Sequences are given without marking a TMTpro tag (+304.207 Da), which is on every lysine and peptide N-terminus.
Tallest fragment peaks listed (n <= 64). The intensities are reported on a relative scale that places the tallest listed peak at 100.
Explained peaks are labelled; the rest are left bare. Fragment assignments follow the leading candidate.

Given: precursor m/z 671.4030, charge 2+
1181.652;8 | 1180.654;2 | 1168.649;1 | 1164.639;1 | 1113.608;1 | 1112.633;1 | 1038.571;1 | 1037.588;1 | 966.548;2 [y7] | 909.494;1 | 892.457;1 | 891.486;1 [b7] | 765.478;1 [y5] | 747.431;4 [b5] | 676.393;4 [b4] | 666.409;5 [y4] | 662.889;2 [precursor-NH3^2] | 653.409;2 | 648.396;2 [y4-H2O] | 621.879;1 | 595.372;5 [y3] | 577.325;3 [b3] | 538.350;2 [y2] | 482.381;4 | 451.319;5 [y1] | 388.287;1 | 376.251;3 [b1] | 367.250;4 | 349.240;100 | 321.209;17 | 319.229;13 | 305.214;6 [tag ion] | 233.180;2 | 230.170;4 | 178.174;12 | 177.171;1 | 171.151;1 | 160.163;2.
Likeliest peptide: ASNVAGSK (99%)
Modified residues: only the fixed ones
Monoisotopic mass: 1340.7909 Da
Share of listed intensity explained: 20%
Backbone bonds with an ion: 6 of 7
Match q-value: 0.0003
Taxon: Mus musculus
Precursor neutral mass: 1340.791 Da

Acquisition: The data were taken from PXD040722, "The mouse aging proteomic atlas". This sample is of Mus musculus origin. Recorded for this sample: strain: C57BL/6J; genotype: wild type; mixed in run: ages 6, 15, 24 and 30 months. Digestion of the proteins employed trypsin. The peptides were measured on Orbitrap Fusion Lumos.